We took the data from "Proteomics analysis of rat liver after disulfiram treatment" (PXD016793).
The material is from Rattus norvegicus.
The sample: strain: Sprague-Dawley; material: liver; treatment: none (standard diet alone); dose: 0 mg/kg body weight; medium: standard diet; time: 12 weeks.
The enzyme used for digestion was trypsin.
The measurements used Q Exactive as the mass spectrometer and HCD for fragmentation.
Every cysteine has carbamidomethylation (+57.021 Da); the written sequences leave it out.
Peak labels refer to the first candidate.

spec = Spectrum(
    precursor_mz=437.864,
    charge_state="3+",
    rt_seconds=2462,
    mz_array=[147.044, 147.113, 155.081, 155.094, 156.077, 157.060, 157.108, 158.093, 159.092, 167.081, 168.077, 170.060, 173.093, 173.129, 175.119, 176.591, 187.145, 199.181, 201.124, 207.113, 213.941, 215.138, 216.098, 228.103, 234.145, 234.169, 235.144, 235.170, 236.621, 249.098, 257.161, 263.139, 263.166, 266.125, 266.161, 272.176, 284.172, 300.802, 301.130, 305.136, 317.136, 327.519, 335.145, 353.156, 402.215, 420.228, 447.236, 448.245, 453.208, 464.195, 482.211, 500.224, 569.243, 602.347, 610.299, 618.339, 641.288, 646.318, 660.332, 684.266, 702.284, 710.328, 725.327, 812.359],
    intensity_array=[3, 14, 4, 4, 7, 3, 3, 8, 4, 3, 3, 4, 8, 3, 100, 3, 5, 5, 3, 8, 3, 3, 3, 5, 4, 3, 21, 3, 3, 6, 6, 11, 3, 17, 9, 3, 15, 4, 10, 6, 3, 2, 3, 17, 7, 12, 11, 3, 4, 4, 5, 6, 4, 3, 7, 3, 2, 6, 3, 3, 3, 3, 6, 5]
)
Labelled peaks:
y1 147.113
b3-H2O++ 168.077
b2-NH3 249.098
b2 266.125
y2-H2O 266.161
y2 284.172
b3-H2O 335.145
b3 353.156
y3 447.236
internal YYH 464.195
b4-H2O 482.211
b4 500.224
b5-H2O 569.243
y4 610.299
b6-H2O 684.266
b6 702.284
y5 725.327
y6 812.359
Putative IDs:
1) HQSFSDYYHK [99%]
Mods: none
Molecular formula: C60H78N16O18
Protein: Store-operated calcium entry-associated regulatory factor (Saraf, Q6AYN2)
Organism: Rattus norvegicus
Order not shown by the fragments: H1-Q2